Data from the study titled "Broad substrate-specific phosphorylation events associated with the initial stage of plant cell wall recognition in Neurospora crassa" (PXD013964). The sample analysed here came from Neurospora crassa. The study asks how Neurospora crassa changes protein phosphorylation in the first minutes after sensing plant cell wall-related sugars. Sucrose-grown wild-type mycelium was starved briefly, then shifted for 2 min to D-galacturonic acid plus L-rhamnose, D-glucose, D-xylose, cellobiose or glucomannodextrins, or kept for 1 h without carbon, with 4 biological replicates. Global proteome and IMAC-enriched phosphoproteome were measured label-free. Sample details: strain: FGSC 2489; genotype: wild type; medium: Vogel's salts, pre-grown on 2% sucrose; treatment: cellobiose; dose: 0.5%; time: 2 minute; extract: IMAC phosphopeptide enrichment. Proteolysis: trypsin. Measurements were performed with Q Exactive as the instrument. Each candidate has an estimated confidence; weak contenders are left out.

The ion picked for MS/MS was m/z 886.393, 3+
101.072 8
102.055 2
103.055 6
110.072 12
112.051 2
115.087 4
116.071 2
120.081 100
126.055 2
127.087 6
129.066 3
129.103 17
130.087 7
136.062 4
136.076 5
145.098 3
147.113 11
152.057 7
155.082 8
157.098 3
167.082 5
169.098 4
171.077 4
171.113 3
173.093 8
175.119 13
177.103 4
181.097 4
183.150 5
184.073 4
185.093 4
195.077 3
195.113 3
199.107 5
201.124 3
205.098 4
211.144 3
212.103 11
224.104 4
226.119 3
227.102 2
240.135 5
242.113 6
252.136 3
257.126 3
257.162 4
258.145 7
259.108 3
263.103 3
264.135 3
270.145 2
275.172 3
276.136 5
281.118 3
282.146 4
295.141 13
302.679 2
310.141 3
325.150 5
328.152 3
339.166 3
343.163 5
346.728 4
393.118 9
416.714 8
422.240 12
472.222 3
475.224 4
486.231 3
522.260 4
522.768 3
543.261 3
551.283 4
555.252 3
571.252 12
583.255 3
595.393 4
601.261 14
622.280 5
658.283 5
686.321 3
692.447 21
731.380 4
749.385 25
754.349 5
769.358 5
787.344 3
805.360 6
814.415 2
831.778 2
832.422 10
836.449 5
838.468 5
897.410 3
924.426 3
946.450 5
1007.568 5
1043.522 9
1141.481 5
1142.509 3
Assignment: ATSTFGPPSGFDFGFPNT[Phospho]PTEFQK
Posterior probability: 90%
PTMs: phosphorylation on T18
Calculated monoisotopic mass: 2656.1523 Da
Explained intensity: 60%
Cleavages seen: 7 of 23
Observed mass: 2656.157 Da
Peaks accounted for:
Q immonium	101.072
E immonium	102.055
F immonium	120.081
y1-H2O+	129.103
y1-NH3+	130.087
a2+	145.098
y1+	147.113
b2-H2O+	155.082
int. PS-CO	157.098
int. PS-H2O	167.082
int. PT-CO	171.113
b2+	173.093
int. FG-CO	177.103
int. PT-H2O	181.097
int. PS	185.093
int. PP	195.113
int. PT	199.107
int. FG	205.098
int. PN	212.103
b3-H2O+	242.113
int. GPP	252.136
y2-H2O+	257.162
y2-NH3+	258.145
int. FD	263.103
int. PPS-H2O	264.135
y2+	275.172
int. FQ	276.136
int. PPS	282.146
int. PTE-H2O	310.141
int. PTE	328.152
int. GPPS	339.166
b4-H2O+	343.163
int. PNT[Phospho]	393.118
y7-H3PO4++	416.714
y3+	422.240
y9-H3PO4++	522.260
y4+	551.283
y9++	571.252
int. PPSGFD	601.261
y6-H2O+	731.380
y6+	749.385
y7-H3PO4+	832.422
y9-H3PO4+	1043.522